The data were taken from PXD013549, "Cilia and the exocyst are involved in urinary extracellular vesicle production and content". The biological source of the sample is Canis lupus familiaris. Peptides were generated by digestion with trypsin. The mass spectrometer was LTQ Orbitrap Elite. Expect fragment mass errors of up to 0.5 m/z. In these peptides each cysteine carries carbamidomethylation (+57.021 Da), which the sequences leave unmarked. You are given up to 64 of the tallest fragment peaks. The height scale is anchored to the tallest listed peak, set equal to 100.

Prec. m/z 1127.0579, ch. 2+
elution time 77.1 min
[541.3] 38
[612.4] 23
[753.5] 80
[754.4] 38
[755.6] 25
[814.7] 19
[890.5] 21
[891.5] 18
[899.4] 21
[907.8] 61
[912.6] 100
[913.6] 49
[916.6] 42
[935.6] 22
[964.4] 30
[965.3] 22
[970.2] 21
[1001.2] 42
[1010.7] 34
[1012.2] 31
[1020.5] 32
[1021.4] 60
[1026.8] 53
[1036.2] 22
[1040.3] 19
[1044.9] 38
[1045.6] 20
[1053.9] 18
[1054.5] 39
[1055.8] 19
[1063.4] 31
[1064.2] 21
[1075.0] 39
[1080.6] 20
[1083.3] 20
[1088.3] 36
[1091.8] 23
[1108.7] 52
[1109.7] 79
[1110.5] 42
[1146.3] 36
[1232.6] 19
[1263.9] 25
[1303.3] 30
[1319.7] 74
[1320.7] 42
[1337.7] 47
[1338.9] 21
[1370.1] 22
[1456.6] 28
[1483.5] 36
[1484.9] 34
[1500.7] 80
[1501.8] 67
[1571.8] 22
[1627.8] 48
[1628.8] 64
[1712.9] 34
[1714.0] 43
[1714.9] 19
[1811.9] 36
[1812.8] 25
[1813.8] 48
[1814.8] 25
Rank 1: NVIIWGNHSSTQYPDVSHAK
Estimated probability: 0.99
Chemical formula: C100H149N29O31
Monoisotopic mass: 2252.0974 Da
Precursor mass error: +1.7 ppm
Cleavages seen: 12 of 19
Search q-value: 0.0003
Source protein: Malate dehydrogenase 1 (MDH1, A0A8I3P822)
Location: 180-199
Organism: Canis lupus
Order not shown by the fragments: N1-V2, G6-N7, T11-Q12, P14-D15, S17-K20
Peaks accounted for: 541.3 y5, 753.5 y7, 754.4 y7 13C, 814.7 y15(2+), 899.4 y8-NH3, 907.8 y16(2+), 916.6 y8, 964.4 y17(2+), 1020.5 y18(2+), 1021.4 b9, 1080.6 a10, 1108.7 b10, 1232.6 y11, 1319.7 y12, 1320.7 y12 13C, 1337.7 b12, 1338.9 b12 13C, 1456.6 y13, 1500.7 b13, 1501.8 b13 13C, 1627.8 y15, 1712.9 b15, 1714.0 b15 13C, 1811.9 b16, 1812.8 b16 13C, 1813.8 y16, 1814.8 y16 13C